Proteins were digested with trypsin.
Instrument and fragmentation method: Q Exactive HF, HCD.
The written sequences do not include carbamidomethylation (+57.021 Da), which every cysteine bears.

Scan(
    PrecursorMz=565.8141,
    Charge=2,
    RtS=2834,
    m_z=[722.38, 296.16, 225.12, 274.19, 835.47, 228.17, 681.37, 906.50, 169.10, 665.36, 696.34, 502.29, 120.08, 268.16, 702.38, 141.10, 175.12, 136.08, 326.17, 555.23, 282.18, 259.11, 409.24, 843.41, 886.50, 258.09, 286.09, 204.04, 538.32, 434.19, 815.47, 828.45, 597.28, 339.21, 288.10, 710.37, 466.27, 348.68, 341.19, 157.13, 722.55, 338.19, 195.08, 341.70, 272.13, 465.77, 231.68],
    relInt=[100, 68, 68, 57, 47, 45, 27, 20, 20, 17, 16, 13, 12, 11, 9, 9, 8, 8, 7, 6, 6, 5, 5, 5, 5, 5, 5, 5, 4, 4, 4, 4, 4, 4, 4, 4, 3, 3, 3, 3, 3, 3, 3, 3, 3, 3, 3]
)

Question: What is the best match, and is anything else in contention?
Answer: [Formyl]-VPALGYLDVR
ID confidence: very likely, 90%
Next best: none close

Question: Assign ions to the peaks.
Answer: {"imm(Y)": 136.08, "int(PA-CO)": 141.10, "int(PA)": 169.10, "y1": 175.12, "b2": 225.12, "a3": 268.16, "y2": 274.19, "int(PAL)": 282.18, "b3": 296.16, "int(PALG)": 339.21, "b5": 466.27, "y9^2": 502.29, "y5": 665.36, "y6": 722.38, "y7": 835.47, "y8": 906.50}